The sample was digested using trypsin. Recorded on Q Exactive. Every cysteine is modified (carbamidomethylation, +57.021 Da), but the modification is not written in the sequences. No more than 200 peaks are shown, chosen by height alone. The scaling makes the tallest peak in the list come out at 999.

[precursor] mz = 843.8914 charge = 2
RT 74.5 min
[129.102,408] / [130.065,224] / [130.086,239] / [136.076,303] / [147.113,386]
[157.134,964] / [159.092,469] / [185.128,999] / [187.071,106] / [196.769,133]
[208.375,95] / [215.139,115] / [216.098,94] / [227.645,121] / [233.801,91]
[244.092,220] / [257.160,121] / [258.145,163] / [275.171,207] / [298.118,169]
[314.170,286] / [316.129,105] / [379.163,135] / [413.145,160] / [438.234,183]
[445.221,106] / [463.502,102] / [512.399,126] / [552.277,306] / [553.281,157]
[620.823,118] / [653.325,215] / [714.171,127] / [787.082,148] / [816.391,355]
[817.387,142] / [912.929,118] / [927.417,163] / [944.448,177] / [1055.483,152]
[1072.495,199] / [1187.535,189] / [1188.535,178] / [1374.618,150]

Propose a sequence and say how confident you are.
ALEWDQQYTNYQK (0.99)

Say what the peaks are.
129.102 = y1-H2O | 130.086 = y1-NH3 | 136.076 = imm Y | 147.113 = y1 | 157.134 = a2 | 159.092 = imm W | 185.128 = b2 | 216.098 = TN internal | 244.092 = DQ internal | 257.160 = y2-H2O | 258.145 = y2-NH3 | 275.171 = y2 | 298.118 = EW-H2O internal | 314.170 = b3 | 316.129 = EW internal | 379.163 = YTN internal | 438.234 = y3 | 552.277 = y4 | 553.281 = y4 isotope | 653.325 = y5 | 816.391 = y6 | 817.387 = y6 isotope | 927.417 = y7-NH3 | 944.448 = y7 | 1055.483 = y8-NH3 | 1072.495 = y8 | 1187.535 = y9 | 1188.535 = y9 isotope

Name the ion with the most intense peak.
Ion b2 is the peak at m/z 185.128: the first 2 residues (AL), charge 1+.

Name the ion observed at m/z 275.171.
The signal at m/z 275.171 corresponds to y2, namely the last 2 residues (QK), charge 1+.

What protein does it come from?
Alpha-mannosidase (man2a2, A0A8C4GPR9), residues 432 to 444.

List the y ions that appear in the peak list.
y1, y2, y3, y4, y5, y6, y7, y8 and y9.